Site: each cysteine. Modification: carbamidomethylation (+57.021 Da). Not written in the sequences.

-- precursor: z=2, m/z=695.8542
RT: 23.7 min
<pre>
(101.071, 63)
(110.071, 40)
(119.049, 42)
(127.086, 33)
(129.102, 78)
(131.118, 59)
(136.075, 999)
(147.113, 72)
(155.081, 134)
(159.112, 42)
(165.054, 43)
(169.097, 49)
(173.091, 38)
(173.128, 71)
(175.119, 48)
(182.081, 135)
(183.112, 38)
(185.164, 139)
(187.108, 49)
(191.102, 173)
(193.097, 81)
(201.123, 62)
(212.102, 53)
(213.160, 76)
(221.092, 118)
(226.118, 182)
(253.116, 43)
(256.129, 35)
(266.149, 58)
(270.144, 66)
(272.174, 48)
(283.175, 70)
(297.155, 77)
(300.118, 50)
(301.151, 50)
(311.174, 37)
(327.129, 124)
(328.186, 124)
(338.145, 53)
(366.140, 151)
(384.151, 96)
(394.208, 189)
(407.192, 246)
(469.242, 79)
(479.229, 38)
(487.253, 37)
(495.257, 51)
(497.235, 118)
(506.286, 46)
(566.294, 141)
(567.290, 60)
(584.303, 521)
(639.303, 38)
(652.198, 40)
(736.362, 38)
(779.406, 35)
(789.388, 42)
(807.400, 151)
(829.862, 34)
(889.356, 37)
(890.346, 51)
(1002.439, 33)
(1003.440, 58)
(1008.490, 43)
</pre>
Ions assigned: 191.102 [y2 +TA], 487.253 [y5 +PAQ], 584.303 [y6 +P], 155.081 [b2 +GP], 212.102 [b3 +G], 384.151 [b5 +GD], 497.235 [b6 +I], 736.362 [b9 +PAA], 807.400 [b10 +A], 173.091 [y2-H2O], 301.151 [y3-H2O], 469.242 [y5-H2O], 566.294 [y6-H2O], 779.406 [y9-H2O], 366.140 [b5-H2O], 479.229 [b6-H2O], 789.388 [b10-H2O], 127.086 [a2], 266.149 [internal APP], 297.155 [internal PAQ], 311.174 [internal PAAA], 327.129 [internal PGGD], 394.208 [internal PPAQ], 495.257 [internal PPAQT], 101.071 [imm(Q)]
Best candidate: GPGGDIPAAAPPAQTA, probability 99%
Mods: none; Matched intensity: 41%; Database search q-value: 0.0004; Source protein: Large ribosomal subunit protein eL19y (RPL19C, P49693); Measured neutral mass: 1389.694 Da; Residues the ladder does not order: G1-P2, G4-D5, P7-A9, P12-Q14, T15-A16

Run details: Source organism: Arabidopsis thaliana. Recorded for this sample: material: anthers; time: flower stage 12-15; genotype: QQS overexpression (35S:QQS-GFP); extract: anti-GFP immunoprecipitation. Digestion was done with trypsin. Fragmentation by HCD; spectra measured on LTQ.